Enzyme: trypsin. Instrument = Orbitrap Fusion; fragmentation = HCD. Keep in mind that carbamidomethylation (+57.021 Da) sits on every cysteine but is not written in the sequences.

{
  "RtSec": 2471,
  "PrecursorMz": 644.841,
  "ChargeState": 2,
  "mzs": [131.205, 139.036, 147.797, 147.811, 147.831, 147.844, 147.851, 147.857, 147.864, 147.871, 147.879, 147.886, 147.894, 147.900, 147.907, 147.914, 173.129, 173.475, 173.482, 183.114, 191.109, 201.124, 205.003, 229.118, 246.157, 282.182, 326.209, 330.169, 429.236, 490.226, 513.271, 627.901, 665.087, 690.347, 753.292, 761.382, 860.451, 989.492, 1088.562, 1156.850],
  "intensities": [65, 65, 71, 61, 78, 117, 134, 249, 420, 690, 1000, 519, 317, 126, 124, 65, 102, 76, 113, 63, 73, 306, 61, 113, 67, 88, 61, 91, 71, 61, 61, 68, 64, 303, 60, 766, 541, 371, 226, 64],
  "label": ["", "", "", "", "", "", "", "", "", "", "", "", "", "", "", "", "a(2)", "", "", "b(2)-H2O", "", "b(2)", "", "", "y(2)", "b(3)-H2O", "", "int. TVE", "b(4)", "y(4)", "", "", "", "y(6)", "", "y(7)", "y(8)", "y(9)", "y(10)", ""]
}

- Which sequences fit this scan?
  1) VTVEVASLDEAR [99%]

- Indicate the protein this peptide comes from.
  Predicted 3-dehydroquinate synthase (DVU_0461, Q72EV7), residues 96 to 107.

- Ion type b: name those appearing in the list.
  b2 and b4.

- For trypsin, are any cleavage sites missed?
  Missed sites: 0.

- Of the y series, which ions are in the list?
  y2, y4, y6, y7, y8, y9 and y10.